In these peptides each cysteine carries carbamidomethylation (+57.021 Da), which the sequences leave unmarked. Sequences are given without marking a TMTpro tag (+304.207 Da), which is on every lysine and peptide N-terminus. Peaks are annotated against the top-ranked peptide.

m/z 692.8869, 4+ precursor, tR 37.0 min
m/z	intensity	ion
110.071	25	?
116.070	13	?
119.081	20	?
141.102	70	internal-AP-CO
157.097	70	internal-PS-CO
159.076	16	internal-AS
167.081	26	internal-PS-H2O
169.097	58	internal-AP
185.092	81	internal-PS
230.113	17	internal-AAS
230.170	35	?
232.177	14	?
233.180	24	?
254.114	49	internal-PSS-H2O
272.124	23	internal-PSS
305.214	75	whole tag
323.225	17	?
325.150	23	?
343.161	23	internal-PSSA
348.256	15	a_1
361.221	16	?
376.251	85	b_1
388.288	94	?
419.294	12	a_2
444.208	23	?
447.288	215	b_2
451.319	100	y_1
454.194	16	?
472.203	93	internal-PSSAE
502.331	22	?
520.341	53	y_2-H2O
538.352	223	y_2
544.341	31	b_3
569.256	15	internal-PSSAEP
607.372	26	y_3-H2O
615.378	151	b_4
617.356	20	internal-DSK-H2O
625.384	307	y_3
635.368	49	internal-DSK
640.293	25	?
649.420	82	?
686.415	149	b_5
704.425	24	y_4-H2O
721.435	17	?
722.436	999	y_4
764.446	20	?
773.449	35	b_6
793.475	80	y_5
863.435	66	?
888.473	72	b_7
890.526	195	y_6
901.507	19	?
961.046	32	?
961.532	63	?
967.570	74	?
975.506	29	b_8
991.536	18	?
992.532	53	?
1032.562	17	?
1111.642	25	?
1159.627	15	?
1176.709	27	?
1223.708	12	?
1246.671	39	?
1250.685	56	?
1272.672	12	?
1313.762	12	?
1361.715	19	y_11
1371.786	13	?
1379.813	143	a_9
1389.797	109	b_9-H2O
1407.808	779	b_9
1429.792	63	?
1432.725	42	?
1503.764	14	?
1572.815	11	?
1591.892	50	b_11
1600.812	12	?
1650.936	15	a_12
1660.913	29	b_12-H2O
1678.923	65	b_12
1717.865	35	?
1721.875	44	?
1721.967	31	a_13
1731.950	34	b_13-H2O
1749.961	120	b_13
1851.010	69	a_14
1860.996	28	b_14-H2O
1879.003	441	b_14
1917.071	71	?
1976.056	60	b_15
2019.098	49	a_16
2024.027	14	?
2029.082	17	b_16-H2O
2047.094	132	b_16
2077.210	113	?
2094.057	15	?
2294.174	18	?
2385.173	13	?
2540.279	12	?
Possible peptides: {"AAPAASDSKPSSAEPAPSSK": "very high, 99%"}
PTMs: only the fixed ones
Theoretical neutral mass: 2767.5174 Da
Backbone bonds with an ion: 18 of 19
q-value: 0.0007
Protein: Brain abundant, membrane attached signal protein 1 (Basp1, A0ABK0LPS0)
Taxon: Rattus norvegicus
Cleavage: one end was not made by the enzyme

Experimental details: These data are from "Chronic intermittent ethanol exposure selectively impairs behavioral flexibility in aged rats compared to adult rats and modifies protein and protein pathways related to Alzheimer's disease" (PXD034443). The sample was taken from Rattus norvegicus. The sample: material: hippocampus; time: aged (70 weeks old at start); tmt mix: ethanol gavage and water gavage rats; fraction: 2. Proteins were proteolysed with trypsin. Data acquired on Q Exactive HF.